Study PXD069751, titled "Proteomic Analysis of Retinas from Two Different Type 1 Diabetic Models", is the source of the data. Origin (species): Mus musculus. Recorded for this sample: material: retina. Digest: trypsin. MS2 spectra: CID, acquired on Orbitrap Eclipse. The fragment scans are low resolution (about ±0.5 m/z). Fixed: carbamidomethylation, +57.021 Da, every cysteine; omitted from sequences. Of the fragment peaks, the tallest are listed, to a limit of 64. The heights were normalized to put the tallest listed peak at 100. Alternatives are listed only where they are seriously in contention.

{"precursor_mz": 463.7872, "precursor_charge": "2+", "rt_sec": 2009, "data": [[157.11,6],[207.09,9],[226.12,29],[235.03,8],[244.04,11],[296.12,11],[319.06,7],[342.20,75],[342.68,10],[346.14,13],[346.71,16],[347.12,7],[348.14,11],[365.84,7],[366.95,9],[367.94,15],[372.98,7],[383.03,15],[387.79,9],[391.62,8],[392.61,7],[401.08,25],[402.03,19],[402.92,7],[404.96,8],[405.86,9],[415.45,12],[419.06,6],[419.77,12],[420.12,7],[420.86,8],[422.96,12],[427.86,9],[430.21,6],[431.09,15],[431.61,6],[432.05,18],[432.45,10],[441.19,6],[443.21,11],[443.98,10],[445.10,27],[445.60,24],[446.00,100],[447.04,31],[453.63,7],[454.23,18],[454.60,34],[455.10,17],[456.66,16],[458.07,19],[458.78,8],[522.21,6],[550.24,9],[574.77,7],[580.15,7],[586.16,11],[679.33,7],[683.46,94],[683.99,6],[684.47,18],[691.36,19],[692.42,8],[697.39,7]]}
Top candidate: VGSKIPTPK
Match probability: 30%
Alternatives: GSVPIVNLK (20%)
Observed mass: 925.560 Da
Peak annotations (top candidate): y6+ at 683.46 | b2+ +VG at 157.11 | b3-H2O+ or y2-H2O+ at 226.12 | b3+ or y2+ at 244.04 | y6++ or b7++ at 342.20 | precursor-H2O++ at 454.60